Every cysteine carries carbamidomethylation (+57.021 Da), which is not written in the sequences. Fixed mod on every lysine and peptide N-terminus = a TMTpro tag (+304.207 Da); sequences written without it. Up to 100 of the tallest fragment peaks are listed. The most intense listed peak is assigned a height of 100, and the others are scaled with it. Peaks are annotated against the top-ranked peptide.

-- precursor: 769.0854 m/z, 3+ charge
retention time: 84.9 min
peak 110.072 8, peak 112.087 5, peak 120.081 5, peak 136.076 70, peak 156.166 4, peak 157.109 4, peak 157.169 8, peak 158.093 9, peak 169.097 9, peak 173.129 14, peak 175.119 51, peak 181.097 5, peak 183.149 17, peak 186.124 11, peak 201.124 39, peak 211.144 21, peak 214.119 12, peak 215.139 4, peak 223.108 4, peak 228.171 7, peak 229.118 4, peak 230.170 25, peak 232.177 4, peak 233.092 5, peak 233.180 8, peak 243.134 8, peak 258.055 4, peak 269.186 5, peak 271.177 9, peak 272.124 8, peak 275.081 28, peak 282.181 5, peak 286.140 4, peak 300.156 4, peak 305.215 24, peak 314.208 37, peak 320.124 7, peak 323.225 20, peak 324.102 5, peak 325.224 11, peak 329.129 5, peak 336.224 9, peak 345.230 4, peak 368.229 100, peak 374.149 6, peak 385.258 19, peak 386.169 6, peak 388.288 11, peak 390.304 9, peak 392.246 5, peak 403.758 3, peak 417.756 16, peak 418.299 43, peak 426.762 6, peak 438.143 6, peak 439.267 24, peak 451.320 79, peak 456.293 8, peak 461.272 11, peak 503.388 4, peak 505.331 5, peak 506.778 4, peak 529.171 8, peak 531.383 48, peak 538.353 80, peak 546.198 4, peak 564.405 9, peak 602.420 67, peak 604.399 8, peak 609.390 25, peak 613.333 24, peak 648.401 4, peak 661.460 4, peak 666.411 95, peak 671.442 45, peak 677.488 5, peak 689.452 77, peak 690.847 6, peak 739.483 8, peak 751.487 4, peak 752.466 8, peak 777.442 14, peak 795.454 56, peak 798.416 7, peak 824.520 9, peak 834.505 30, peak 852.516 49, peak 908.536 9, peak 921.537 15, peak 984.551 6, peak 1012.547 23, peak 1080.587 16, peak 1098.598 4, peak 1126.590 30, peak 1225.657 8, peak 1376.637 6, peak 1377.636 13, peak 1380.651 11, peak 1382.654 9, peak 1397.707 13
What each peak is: 666.411 = y4 | 538.353 = y2 | 451.320 = y1 | 689.452 = b4 | 136.076 = Imm-Y | 602.420 = b3 | 795.454 = y5 | 852.516 = b5 | 531.383 = b2 | 671.442 = b4-18 | 418.299 = b1 | 201.124 = int DI-28 | 1126.590 = b7 | 834.505 = b5-18 | 275.081 = int CN | 609.390 = y3 | 305.215 = intact tag | 1012.547 = b6 | 1080.587 = y8 | 777.442 = y5-18 | 1397.707 = b10 | 214.119 = int NV | 186.124 = int NV-28 | 390.304 = a1 | 824.520 = a5 | 908.536 = y6 | 1225.657 = b8 | 243.134 = int IE | 272.124 = int VGD | 386.169 = int NVGD | 438.143 = int YCN | 374.149 = int CNV | 984.551 = a6 | 324.102 = int YC | 503.388 = a2 | 661.460 = a4 | 229.118 = int DI | 648.401 = y4-18 | 300.156 = int IEG | 215.139 = int IE-28 | 1098.598 = a7 | 286.140 = int GDI
First choice: LIASYCNVGDIEGASK, probability 99%
Modified residues: only the fixed ones
Theoretical neutral mass: 2304.2281 Da
Precursor mass error: +2.7 ppm
Organism: Homo sapiens
Neutral mass: 2304.234 Da

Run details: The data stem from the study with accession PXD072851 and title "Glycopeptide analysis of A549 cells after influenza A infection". Conditions of this sample: organism: Homo sapiens; influenza A virus; strain: A549; material: cells; fraction: F14. The protease used was trypsin. Fragmentation used: HCD.